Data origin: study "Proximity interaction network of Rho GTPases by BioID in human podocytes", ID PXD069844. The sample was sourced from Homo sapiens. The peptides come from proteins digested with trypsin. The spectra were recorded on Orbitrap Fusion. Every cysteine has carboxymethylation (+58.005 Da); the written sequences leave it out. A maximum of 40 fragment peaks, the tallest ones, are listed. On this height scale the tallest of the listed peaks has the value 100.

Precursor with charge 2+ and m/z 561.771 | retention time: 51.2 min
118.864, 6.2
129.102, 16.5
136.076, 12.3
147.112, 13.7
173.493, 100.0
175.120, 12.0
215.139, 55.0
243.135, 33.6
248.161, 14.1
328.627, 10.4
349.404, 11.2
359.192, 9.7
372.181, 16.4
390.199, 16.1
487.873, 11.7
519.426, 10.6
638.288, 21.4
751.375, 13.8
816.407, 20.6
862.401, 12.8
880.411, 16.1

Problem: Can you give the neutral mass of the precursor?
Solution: In daltons, 1121.527, from (m/z − 1.00728) × 2.

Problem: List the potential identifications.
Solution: LEELTM[+15.9949]DGAK
How sure: 99%
Next best: n/a

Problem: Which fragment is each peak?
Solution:
- 129.102: y1-H2O
- 147.112: y1
- 215.139: a2
- 243.135: b2
- 372.181: b3
- 390.199: y4
- 638.288: y6
- 751.375: y7
- 862.401: y8-H2O
- 880.411: y8

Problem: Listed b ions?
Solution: b2 and b3.

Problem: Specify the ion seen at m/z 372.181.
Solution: What appears at m/z 372.181 is b3, namely the first 3 residues (LEE), charge 1+.

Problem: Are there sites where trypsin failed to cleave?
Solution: Zero.